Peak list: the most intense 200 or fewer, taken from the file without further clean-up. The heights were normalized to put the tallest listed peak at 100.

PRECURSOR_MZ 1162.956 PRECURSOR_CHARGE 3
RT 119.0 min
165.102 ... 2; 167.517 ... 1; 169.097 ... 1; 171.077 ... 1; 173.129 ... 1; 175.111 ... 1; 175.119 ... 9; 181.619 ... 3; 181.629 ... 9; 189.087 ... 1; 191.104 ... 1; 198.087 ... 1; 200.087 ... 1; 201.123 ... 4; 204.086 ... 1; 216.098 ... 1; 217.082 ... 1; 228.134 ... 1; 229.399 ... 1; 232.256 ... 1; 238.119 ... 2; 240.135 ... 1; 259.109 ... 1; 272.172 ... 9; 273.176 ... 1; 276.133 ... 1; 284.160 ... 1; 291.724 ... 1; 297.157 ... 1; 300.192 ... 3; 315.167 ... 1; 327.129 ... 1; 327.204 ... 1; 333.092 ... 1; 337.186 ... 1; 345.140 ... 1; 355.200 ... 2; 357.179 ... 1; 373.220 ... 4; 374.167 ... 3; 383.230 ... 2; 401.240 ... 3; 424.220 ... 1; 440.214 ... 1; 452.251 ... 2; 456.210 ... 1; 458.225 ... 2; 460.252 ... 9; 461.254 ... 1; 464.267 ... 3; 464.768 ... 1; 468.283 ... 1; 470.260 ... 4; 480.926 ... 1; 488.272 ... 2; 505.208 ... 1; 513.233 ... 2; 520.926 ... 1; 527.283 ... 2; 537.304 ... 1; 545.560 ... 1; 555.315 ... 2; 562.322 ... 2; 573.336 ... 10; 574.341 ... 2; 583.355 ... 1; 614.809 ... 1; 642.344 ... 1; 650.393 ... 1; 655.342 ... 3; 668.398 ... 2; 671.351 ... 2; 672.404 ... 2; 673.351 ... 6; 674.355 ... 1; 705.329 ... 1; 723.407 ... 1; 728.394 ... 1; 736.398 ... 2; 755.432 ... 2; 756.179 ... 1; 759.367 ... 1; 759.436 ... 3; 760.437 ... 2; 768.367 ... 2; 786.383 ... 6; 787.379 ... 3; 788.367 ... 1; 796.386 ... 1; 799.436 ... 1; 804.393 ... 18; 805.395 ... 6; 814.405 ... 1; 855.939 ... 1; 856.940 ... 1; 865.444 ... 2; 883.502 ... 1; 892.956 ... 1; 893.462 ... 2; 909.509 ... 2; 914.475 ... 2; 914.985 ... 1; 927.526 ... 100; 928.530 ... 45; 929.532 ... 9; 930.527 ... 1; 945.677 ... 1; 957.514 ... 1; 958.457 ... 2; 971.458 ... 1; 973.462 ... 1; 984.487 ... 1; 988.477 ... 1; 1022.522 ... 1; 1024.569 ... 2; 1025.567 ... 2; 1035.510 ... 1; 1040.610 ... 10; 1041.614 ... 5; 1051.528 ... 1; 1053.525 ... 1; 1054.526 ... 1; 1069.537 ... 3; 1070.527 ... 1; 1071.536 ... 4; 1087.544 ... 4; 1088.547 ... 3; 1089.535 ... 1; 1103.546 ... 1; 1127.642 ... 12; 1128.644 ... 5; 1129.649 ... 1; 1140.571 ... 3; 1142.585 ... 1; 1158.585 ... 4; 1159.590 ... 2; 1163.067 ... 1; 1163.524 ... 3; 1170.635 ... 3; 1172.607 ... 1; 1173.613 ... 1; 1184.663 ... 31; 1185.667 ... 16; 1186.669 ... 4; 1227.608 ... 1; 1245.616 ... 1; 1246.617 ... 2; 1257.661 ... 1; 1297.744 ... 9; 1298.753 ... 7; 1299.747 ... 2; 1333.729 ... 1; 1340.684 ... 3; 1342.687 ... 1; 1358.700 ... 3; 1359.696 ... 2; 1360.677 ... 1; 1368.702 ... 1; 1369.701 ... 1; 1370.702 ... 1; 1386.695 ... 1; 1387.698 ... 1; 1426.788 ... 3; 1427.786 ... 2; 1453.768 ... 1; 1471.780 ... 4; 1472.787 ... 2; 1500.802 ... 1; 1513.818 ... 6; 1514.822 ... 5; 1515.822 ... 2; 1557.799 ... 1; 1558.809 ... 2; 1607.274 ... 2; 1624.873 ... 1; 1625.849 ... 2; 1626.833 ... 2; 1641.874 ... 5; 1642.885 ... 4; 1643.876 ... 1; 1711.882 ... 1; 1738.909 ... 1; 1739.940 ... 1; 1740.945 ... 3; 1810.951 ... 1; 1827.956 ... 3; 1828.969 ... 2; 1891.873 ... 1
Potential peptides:
  SLVTSGQMPSVASILSTSVQSELGSIPASVISTPR (very strong)
PTMs: none | Molecular formula: C149H256N40O53S | Theoretical neutral mass: 3485.8287 Da | Explained intensity: 77% | Protein's organism: Cricetulus griseus
Peak identities: y9 (927.526), y9 isotope (928.530), y12 (1184.663), b8 (804.393), y12 isotope (1185.667), y11 (1127.642), y5 (573.336), y10 (1040.610), y2 (272.172), y1 (175.119), y13 (1297.744), y9 2nd isotope (929.532), y4 (460.252), y13 isotope (1298.753), b8 isotope (805.395), b8-H2O (786.383), y15 (1513.818), b7 (673.351), y10 isotope (1041.614), y11 isotope (1128.644), y15 isotope (1514.822), y16 (1641.874), b2 (201.123), y3 (373.220), b12 (1158.585), y12 2nd isotope (1186.669), b15 (1471.780), y16 isotope (1642.885), b11 (1087.544), b5-H2O (470.260), y7 (759.436), y9++ (464.267), b14-H2O (1340.684), b14 (1358.700), b3 (300.192), b7-H2O (655.342), y14 (1426.788), internal-TSGQ (374.167), y17 (1740.945), b4 (401.240), b11-H2O (1069.537), b12-H2O (1140.571), b11 isotope (1088.547), y6 (672.404), y5 isotope (574.341), b15 isotope (1472.787), b4-H2O (383.230), internal-PSVA (355.200), b5 (488.272), y14 isotope (1427.786), y13 2nd isotope (1299.747), b12 isotope (1159.590), b6-H2O (527.283), internal-QSEL (458.225), b16 (1558.809), internal-PSVASI (555.315), b13 isotope (1246.617), y15 2nd isotope (1515.822), y9-H2O (909.509), y7 isotope (760.437), b14 isotope (1359.696), b7 isotope (674.355), y11 2nd isotope (1129.649), internal-PASVI (468.283), b13 (1245.616), internal-QSE-H2O (327.129), internal-QS (216.098), b15-H2O (1453.768), y4 isotope (461.254), b13-H2O (1227.608), y18-NH3 (1810.951), y2 isotope (273.176), internal-TS (189.087), b10 (988.477), y16 2nd isotope (1643.876), y9++ isotope (464.768), y9 3rd isotope (930.527), internal-QSE (345.140), a2 (173.129), b11-NH3 (1070.527), b10-NH3 (971.458), internal-PA (169.097), internal-VQ (228.134), internal-SVQ (315.167), internal-SVQ-H2O (297.157), internal-SE (217.082), internal-PSV (284.160), internal-QS-H2O (198.087), internal-TS-H2O (171.077)

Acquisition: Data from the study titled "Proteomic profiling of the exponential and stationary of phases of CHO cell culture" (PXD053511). Source species: Cricetulus griseus. Sample conditions: strain: CHO-K1GS (non-antibody producing); material: cell pellet; medium: CD FortiCHO with 4 mM L-glutamine; treatment: cycloheximide before harvest; dose: 100 µg/ml for 5 min; time: 96 h (exponential phase). Digestion: trypsin. The fragmentation method was HCD, and the measurements were made on Orbitrap Eclipse.